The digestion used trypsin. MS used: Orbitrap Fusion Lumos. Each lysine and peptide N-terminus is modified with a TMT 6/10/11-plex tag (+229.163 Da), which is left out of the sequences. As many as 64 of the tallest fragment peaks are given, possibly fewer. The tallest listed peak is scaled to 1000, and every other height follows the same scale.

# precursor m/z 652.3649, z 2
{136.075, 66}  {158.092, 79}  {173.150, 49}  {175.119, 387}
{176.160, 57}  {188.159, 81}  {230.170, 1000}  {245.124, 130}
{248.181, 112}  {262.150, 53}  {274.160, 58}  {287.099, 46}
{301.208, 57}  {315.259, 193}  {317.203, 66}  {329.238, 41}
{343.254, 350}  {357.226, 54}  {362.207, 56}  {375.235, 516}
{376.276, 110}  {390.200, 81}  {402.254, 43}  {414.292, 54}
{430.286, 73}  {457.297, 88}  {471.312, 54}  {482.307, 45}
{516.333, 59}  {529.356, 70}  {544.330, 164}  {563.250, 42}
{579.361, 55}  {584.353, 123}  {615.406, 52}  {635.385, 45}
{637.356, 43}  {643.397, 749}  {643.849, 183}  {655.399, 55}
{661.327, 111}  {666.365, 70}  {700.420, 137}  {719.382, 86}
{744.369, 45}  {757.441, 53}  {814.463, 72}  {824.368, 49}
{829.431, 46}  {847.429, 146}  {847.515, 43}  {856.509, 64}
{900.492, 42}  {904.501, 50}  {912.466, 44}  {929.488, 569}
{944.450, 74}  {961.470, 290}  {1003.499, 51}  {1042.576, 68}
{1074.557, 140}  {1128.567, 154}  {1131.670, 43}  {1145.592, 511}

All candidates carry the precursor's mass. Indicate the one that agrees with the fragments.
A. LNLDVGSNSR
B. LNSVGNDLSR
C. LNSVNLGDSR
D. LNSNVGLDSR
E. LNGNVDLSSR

B, namely LNSVGNDLSR. A count of matched b and y ions gives 7 for A, 14 for B, 11 for C, 10 for D and 7 for E.

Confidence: 0.99
Fragment ions: 158.092 is y1-NH3; 175.119 is y1; 230.170 is intact tag; 245.124 is y2-NH3; 262.150 is y2; 287.099 is internal-GND; 315.259 is a1; 343.254 is b1; 357.226 is y3-H2O; 375.235 is y3; 457.297 is b2; 516.333 is a3; 544.330 is b3; 615.406 is a4; 643.397 is b4; 643.849 is precursor-NH3^2+; 661.327 is y6; 700.420 is b5; 814.463 is b6; 847.429 is y8; 912.466 is b7-NH3; 929.488 is b7; 944.450 is y9-NH3; 961.470 is y9; 1042.576 is b8